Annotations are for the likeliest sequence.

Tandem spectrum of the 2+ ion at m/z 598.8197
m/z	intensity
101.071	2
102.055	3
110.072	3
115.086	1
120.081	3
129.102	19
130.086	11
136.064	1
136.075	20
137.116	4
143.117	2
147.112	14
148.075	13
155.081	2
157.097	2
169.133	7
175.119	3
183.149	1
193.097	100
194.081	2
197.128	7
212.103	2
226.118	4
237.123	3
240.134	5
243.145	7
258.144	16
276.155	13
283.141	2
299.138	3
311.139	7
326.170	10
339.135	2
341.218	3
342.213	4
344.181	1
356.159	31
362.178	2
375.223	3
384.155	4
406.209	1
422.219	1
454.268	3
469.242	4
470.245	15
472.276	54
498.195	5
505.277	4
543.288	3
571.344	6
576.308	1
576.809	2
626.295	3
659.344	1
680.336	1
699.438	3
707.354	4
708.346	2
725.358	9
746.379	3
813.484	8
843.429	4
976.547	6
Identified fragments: 147.112 = y1 +K; 276.155 = y2 +E; 375.223 = y3 +V; 472.276 = y4 +P; 571.344 = y5 +V; 699.438 = y6 +K; 813.484 = y7 +N; 976.547 = y8 +Y; 384.155 = b2 +[+57.0215]-YY; 498.195 = b3 +N; 626.295 = b4 +K; 725.358 = b5 +V; 129.102 = y1-H2O; 130.086 = y1-NH3; 258.144 = y2-H2O; 454.268 = y4-H2O; 341.218 = y6-H2O++; 707.354 = b5-H2O; 193.097 = a1; 356.159 = a2; 169.133 = int(VP-CO); 197.128 = int(VP); 243.145 = int(NK); 326.170 = int(PVE); 342.213 = int(NKV); 406.209 = int(YNK); 505.277 = int(YNKV); 102.055 = imm(E); 136.075 = imm(Y)
Ranking:
1. [+57.0215]-YYNKVPVEK 0.90
Modified residues: carbamidomethylation on the N-terminus
Calculated monoisotopic mass: 1195.6237 Da
Precursor error: +0.9 ppm
Bond coverage: 8 of 8
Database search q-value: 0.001
Species: Homo sapiens
Order taken from the database: none

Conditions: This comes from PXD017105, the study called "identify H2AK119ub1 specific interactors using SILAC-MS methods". Sample from Homo sapiens. The study seeks nuclear proteins that bind specifically to nucleosomes carrying H2A lysine 119 monoubiquitination. Immobilised unmodified H2A or H2AK119ub1 mononucleosomes were incubated with SILAC light or heavy 293T nuclear extracts, and the pull-downs were combined and analysed in forward and label-swapped reverse experiments, each in duplicate. Recorded for this sample: strain: HEK293T; material: nuclear extract pull-down; extract: mononucleosome pull-down, in-gel digest; bait: H2AK119ub1 mononucleosome and unmodified H2A mononucleosome mixed. Proteins were proteolysed with trypsin. Instrument and fragmentation method: Q Exactive, HCD.